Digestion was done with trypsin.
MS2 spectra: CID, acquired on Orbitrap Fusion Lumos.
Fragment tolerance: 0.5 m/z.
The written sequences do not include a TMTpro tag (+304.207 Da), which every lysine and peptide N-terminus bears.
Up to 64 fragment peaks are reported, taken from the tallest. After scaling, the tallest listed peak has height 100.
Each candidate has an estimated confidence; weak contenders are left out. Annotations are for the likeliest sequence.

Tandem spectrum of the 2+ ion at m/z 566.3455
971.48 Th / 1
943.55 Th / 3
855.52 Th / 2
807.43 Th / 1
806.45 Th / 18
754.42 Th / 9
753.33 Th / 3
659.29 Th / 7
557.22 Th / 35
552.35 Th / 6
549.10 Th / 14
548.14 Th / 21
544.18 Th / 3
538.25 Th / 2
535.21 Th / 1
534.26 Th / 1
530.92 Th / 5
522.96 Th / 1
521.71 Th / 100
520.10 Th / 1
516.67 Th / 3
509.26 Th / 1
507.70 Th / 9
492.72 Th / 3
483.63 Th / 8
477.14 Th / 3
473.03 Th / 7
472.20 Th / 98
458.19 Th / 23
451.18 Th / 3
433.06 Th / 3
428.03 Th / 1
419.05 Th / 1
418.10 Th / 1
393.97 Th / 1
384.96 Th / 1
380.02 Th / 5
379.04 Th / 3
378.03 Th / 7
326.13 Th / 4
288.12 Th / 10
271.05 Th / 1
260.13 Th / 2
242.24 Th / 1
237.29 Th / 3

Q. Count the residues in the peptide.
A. 7 residues in total.

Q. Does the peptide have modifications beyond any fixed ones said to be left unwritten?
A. None to report.

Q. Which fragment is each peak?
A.
| m/z | ion |
|---|---|
| 326.13 | y3+ |
| 237.29 | y4++ |
| 659.29 | b3+ |
| 806.45 | b4+ |
| 943.55 | b5+ |
| 472.20 | b5++ |
| 521.71 | b6++ |
| 557.22 | p-H2O++ |
| 807.43 | b4+ isotope |

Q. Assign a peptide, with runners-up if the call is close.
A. LLQFHVA
Confidence: secure
Also possible: none

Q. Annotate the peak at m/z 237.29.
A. m/z 237.29 is identified as y4++, representing the last 4 residues (FHVA), charge 2+.

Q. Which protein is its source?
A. DNA-directed RNA polymerase II subunit RPB1 (Polr2a, P08775), residues 309 to 315.

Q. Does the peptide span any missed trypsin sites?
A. None.

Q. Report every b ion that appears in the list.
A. b3, b4, b5 and b6.